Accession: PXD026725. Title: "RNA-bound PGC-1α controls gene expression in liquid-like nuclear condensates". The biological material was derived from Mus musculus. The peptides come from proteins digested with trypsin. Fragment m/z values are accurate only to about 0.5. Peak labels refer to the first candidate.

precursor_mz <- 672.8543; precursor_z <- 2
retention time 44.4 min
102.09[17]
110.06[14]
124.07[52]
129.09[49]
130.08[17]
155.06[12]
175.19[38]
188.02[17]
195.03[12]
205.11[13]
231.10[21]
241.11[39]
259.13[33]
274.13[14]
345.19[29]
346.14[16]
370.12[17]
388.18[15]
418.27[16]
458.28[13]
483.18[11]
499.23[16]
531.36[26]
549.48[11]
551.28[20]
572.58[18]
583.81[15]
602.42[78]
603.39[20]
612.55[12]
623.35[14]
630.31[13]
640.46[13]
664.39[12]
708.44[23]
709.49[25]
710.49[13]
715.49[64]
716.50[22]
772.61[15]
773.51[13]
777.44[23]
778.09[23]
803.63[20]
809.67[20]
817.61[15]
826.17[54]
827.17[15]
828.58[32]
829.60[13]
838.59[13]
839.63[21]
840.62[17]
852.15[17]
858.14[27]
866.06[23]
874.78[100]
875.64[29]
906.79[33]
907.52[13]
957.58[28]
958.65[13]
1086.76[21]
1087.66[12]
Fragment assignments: 175.19 (y1 +R) | 418.27 (y3 +KD) | 531.36 (y4 +L) | 602.42 (y5 +A) | 715.49 (y6 +I) | 828.58 (y7 +L) | 957.58 (y8 +E) | 1086.76 (y9 +E) | 259.13 (b2 +EE) | 388.18 (b3 +E) | 630.31 (b5 +EL) | 241.11 (b2-H2O) | 370.12 (b3-H2O) | 499.23 (b4-H2O) | 102.09 (a1) | 231.10 (a2) | 603.39 (y5 M+1) | 716.50 (y6 M+1) | 829.60 (y7 M+1) | 958.65 (y8 M+1) | 1087.66 (y9 M+1)
Best match: EEEELIALKDR 99%
Chemical formula: C57H97N15O22
Mass error: +0.6 ppm
Intensity explained: 37%
Protein match: Troponin T, slow skeletal muscle (Tnnt1, O88346)
Taxon: Mus musculus
Observed mass: 1343.694 Da